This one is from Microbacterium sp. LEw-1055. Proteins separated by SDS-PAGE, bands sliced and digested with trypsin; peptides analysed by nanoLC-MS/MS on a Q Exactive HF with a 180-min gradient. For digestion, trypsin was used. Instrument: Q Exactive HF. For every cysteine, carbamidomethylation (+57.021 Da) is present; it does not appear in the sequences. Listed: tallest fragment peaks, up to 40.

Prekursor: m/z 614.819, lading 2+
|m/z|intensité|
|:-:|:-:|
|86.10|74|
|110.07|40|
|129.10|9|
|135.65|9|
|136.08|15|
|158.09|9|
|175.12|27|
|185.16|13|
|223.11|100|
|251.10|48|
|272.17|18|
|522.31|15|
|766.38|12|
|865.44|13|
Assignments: immonium L/I at 86.10; immonium H at 110.07; immonium Y at 136.08; y1-NH3 at 158.09; y1 at 175.12; a2 at 223.11; b2 at 251.10; y2 at 272.17; y4 at 522.31; y6 at 766.38; y7 at 865.44
Top hit: SYLVEDIHPR (prob. 99%)
Mods: none | Elemental formula: C55H85N15O17 | Cleavages seen: 6 of 9